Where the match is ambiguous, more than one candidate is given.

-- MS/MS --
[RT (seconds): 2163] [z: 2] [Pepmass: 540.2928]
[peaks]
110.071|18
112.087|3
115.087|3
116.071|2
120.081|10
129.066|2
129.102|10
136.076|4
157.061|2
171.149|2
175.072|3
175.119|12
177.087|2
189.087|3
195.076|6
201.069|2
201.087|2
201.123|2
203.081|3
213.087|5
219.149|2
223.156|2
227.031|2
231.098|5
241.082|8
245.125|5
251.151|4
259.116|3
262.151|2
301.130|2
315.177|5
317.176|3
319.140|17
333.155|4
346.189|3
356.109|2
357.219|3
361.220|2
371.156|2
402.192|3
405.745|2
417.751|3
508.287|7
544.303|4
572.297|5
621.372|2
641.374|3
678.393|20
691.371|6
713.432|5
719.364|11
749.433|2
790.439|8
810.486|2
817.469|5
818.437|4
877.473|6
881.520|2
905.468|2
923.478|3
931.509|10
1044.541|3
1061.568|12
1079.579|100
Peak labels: [(112.087, "imm(R-NH3)"), (120.081, "imm(F)"), (175.119, "y(1)"), (245.125, "y(2)-NH3"), (262.151, "y(2)"), (361.220, "y(3)"), (402.192, "b(3)"), (417.751, "y(7)++"), (508.287, "y(4)"), (544.303, "a(5)"), (572.297, "b(5)"), (621.372, "y(5)"), (678.393, "y(6)"), (691.371, "a(6)"), (719.364, "b(6)"), (790.439, "a(7)"), (817.469, "y(7)-NH3"), (818.437, "b(7)"), (877.473, "a(8)"), (905.468, "b(8)"), (931.509, "y(8)-NH3"), (1079.579, "parent")]
Suggested sequence: MNRGIFVSR [0.99]
Elemental formula: C46H78N16O12S; Theoretical neutral mass: 1078.5706 Da; Mass error: +0.4 ppm; Share of listed intensity explained: 57%; Source protein: E3 ubiquitin-protein ligase RNF213 (RNF213, Q63HN8); Neutral mass: 1078.571 Da; Order not shown by the fragments: M1-N2

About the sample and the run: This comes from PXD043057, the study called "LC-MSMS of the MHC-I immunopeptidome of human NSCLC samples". The specimen is from Homo sapiens. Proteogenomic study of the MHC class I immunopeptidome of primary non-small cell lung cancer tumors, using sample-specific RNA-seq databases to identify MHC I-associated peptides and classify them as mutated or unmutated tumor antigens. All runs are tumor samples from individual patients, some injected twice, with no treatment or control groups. The sample: material: lung tumor tissue; clinical group: non-small cell lung carcinoma; extract: MHC class I immunoprecipitation (W6/32), eluted peptides. The peptides were measured without protease digestion. The peptides were measured on orbitrap.